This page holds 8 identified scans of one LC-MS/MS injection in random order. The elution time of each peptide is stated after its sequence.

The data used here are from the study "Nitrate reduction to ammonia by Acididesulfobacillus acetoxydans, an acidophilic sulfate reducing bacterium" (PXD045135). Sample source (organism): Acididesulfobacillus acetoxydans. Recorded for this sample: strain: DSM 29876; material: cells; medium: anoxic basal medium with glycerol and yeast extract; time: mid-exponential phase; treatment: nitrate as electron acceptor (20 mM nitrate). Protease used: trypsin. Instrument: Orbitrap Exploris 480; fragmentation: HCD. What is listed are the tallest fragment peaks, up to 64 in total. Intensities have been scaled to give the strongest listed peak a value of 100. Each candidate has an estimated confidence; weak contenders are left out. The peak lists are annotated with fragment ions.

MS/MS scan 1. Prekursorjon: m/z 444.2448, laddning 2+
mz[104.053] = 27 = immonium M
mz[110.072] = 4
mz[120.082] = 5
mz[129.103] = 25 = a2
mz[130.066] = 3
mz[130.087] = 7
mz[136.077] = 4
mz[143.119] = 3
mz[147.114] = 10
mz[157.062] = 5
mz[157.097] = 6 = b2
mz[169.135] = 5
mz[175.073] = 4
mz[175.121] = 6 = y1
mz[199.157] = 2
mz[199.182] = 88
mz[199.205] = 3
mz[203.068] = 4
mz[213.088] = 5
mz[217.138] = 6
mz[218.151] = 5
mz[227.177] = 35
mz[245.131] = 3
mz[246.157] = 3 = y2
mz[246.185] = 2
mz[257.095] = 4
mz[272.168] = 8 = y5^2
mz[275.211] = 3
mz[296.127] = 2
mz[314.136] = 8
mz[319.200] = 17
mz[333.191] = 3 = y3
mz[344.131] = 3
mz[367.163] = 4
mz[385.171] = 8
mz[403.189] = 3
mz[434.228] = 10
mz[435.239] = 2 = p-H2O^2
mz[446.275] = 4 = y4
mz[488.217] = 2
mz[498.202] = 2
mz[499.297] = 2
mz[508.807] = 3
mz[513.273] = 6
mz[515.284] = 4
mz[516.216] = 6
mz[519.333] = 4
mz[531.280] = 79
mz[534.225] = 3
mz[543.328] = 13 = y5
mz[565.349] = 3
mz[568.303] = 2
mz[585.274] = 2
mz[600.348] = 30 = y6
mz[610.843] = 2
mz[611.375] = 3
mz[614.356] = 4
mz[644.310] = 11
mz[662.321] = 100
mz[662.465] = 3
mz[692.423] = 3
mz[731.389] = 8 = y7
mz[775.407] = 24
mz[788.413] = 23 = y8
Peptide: VGMGPLSAR (99%)
Eluted at 16.2 min

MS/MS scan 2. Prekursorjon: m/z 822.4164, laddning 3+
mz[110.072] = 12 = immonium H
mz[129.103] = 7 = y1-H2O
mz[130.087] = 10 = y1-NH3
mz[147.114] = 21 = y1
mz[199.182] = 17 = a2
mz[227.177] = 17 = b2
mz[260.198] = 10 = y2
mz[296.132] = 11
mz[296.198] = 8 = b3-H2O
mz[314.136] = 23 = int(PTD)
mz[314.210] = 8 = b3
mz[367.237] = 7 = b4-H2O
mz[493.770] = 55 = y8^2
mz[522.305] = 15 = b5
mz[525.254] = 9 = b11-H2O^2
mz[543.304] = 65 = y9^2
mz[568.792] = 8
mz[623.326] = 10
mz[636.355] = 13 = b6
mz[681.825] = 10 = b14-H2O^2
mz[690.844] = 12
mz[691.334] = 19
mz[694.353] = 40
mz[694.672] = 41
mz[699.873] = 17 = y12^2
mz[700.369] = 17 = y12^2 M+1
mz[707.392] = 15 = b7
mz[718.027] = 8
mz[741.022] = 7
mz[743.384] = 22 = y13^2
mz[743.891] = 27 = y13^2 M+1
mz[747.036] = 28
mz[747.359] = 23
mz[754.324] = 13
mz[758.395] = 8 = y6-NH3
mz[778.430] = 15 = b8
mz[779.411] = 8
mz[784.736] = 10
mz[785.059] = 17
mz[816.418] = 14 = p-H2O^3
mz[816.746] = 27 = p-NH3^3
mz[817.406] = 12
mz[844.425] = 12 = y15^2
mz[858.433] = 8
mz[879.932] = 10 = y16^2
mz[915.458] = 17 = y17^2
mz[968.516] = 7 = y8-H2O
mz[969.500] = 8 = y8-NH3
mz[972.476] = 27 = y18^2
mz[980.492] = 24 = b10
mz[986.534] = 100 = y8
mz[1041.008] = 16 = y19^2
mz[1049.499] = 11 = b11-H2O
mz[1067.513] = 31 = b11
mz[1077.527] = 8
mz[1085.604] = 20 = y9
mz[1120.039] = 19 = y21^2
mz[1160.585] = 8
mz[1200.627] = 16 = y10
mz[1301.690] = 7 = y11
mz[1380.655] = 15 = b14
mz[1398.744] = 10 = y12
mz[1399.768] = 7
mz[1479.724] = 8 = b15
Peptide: ILSAHNAASDSPTDVPNERETLK (99%)
Eluted at 13.8 min

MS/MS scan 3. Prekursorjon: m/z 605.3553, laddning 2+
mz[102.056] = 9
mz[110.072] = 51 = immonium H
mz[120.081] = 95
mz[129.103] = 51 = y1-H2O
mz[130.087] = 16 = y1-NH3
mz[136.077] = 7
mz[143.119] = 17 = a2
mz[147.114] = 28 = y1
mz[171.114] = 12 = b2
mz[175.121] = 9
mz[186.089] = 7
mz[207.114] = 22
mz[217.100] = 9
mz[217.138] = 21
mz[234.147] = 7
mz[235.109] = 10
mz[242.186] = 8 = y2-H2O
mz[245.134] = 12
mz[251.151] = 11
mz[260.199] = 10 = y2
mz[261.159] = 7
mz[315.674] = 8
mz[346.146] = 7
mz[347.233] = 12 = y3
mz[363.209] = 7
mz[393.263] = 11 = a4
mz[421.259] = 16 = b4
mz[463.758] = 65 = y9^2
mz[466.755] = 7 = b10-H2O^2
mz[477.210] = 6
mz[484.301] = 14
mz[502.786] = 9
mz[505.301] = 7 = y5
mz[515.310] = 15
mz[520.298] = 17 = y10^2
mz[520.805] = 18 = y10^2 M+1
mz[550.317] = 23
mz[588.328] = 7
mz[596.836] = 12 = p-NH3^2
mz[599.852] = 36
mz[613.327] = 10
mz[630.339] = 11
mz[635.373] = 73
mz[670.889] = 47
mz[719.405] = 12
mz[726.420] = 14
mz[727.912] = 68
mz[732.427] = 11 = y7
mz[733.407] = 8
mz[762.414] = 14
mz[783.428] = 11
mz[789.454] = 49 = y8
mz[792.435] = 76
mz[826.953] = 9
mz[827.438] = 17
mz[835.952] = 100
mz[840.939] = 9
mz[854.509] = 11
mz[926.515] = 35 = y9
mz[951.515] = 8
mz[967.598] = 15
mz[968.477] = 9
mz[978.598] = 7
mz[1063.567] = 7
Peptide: GLLHGNLGTSLK (99%)
Eluted at 17.6 min

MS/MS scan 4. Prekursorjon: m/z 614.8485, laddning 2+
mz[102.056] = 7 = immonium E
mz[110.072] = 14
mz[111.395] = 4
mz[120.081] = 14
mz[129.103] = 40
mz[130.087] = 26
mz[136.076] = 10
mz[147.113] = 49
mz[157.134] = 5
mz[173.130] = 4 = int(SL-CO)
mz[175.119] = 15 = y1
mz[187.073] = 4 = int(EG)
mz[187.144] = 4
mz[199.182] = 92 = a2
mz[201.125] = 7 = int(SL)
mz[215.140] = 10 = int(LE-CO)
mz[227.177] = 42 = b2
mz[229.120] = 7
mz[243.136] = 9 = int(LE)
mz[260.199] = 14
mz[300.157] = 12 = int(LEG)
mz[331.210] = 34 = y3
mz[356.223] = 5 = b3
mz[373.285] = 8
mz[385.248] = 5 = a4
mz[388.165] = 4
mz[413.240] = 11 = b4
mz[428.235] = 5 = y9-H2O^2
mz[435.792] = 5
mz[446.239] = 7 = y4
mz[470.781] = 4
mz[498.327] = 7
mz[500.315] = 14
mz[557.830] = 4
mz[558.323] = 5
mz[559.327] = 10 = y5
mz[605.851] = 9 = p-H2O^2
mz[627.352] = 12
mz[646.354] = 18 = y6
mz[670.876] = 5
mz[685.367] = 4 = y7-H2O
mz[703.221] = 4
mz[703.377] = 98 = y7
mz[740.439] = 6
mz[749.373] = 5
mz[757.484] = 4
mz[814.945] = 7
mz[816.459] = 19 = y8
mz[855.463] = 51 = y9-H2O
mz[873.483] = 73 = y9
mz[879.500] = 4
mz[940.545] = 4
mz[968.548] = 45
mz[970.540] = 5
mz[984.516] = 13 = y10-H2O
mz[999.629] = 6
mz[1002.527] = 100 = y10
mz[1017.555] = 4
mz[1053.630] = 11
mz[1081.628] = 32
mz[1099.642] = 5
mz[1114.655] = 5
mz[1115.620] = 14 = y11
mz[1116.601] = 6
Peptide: LLEGLGSLDGVR (90%)
Likely co-fragmented peptide: LDELRLDLLK [z=2] - 147.113 y1, 229.120 b2, 260.199 y2, 373.285 y3, 627.352 b5, 740.439 b6, 968.548 b8, 999.629 y8, 1081.628 b9, 1114.655 y9
Eluted at 29.0 min

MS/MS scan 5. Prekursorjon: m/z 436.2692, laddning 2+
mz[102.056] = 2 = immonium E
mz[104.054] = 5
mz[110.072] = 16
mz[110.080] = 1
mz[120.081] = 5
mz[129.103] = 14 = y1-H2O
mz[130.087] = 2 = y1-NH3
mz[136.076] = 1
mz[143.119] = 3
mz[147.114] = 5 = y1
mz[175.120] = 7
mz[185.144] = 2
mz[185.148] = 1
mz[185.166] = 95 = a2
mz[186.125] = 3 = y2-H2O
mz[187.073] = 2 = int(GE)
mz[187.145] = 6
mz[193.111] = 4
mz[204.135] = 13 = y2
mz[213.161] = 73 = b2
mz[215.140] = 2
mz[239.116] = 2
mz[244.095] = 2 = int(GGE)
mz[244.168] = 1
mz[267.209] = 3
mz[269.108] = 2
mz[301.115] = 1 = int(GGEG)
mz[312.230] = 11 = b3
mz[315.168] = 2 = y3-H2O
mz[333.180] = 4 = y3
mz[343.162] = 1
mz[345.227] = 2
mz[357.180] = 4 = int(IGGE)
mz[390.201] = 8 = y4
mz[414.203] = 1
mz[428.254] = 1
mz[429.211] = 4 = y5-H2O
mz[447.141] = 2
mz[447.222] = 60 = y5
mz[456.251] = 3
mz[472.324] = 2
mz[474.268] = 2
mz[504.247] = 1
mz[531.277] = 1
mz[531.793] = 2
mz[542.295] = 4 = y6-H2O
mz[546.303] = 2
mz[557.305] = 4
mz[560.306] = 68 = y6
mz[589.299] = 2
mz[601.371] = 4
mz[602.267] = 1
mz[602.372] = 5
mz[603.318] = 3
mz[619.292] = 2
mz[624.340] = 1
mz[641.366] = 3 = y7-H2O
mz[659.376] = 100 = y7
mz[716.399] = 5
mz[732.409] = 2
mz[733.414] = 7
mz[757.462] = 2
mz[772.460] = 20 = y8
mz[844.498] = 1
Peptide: VLVIGGEGK (99%)
Likely co-fragmented peptide: MDM[Oxidation]AKIEEAVR [z=3] - 175.120 y1, 345.227 y3, 474.268 y4, 716.399 y6, 844.498 y7
Eluted at 13.9 min

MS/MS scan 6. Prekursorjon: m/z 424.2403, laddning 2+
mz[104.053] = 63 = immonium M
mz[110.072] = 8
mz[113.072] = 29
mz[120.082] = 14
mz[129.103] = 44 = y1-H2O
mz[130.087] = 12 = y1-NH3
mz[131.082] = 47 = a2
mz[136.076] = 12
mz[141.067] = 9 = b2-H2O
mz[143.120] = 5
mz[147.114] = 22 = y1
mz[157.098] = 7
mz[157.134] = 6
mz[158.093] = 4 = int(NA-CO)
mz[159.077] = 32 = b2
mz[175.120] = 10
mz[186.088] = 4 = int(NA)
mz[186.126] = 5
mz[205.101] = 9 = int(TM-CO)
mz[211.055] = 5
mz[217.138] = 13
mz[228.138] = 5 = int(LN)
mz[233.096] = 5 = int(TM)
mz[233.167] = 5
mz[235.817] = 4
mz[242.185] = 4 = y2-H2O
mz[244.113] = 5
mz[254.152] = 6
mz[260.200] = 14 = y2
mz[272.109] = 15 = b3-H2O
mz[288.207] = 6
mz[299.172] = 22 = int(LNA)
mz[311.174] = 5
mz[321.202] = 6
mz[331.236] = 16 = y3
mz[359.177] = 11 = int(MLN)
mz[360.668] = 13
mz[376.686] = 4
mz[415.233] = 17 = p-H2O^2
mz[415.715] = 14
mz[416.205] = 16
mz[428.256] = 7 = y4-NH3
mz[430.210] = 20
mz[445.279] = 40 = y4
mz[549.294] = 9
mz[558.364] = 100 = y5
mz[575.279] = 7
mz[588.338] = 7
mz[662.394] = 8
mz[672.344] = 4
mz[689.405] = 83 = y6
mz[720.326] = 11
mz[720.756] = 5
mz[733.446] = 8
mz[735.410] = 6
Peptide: GTMLNALK (99%)
Eluted at 17.8 min

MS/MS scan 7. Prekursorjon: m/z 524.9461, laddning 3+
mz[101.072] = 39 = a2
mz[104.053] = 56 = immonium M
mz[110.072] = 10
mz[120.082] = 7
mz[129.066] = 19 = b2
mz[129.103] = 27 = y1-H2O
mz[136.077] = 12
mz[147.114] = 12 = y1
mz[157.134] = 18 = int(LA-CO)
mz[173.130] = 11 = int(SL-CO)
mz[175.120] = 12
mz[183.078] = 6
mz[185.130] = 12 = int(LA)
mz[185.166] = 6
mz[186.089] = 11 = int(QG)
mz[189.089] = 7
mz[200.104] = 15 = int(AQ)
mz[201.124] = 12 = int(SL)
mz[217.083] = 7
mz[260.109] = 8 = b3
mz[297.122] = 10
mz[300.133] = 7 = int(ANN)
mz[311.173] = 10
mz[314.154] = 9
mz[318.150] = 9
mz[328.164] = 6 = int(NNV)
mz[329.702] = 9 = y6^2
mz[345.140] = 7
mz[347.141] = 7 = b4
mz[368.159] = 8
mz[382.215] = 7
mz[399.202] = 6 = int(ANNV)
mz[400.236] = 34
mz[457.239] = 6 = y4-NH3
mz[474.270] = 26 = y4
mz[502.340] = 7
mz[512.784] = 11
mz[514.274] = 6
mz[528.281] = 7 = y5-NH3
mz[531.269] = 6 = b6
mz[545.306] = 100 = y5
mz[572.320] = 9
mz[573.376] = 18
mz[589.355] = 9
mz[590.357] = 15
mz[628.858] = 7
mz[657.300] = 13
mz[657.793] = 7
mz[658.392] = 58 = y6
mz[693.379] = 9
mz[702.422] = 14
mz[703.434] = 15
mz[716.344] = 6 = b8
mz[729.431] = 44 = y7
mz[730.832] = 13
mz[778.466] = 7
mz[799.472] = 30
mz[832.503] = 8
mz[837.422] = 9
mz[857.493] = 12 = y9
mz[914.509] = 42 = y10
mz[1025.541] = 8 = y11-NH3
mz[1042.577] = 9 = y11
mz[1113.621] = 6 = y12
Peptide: GAMSLAQGGAALANNVK (99%)
Eluted at 24.7 min

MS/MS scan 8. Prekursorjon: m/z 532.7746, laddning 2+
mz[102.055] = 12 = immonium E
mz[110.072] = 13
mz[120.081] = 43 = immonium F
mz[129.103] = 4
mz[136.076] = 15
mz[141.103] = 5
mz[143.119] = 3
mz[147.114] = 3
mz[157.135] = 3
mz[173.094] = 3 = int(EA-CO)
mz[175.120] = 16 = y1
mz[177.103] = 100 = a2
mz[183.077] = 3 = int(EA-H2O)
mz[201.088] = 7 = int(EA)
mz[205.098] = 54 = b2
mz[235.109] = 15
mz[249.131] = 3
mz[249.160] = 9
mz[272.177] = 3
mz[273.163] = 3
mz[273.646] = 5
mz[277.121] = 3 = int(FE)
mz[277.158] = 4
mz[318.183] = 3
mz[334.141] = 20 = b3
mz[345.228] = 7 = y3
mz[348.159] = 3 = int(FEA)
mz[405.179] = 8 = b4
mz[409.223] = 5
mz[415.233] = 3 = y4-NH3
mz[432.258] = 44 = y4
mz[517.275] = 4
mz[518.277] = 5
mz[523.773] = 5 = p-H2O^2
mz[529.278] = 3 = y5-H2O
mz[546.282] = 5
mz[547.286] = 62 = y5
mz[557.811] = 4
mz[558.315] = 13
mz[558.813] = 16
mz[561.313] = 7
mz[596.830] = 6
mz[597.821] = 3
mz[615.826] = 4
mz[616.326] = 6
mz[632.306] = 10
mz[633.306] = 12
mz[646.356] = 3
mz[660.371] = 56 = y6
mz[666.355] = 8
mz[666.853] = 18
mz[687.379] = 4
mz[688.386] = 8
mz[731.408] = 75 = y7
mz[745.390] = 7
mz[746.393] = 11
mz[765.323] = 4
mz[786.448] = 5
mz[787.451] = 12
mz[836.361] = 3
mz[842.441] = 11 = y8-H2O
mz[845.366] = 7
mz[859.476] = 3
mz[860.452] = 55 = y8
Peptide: GFEALDSGLR (99%)
Likely co-fragmented peptide: GFLLDASSPR [z=2] - 318.183 b3, 517.275 y5, 632.306 y6, 745.390 y7
Eluted at 24.1 min